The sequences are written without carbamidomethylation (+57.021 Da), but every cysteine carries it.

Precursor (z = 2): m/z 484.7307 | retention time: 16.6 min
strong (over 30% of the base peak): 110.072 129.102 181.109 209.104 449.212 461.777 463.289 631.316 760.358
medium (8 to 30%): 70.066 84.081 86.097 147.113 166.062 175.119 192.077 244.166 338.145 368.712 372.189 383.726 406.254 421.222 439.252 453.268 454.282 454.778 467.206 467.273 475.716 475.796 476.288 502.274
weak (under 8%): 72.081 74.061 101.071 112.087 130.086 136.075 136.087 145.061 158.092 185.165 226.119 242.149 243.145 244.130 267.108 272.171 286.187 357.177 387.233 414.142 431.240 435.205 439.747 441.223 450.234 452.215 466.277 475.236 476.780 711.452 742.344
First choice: AHEEANAAR
Assignment confidence: very high, 99%
Also possible: -
PTMs: none
Molecular formula: C38H61N15O15
Calculated monoisotopic mass: 967.4472 Da
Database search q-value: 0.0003
Protein match: U4/U6 small nuclear ribonucleoprotein Prp3 (PRPF3, O43395)
Species: Homo sapiens
Observed mass: 967.447 Da
Annotation:
* 175.119 = y1
* 431.240 = y4
* 502.274 = y5
* 631.316 = y6
* 760.358 = y7
* 449.212 = y8²⁺
* 209.104 = b2
* 338.145 = b3
* 158.092 = y1-NH3
* 742.344 = y7-H2O
* 181.109 = a2
* 267.108 = int HE
* 110.072 = imm. H
* 112.087 = imm. R-NH3

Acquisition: Origin (species): Homo sapiens. Experimental condition: material: anti-Flag immunoprecipitate from whole-cell lysate; extract: Flag affinity pull-down, SDS-PAGE gel bands. Enzymatic digestion was performed using trypsin. Acquisition: HCD on Q Exactive HF.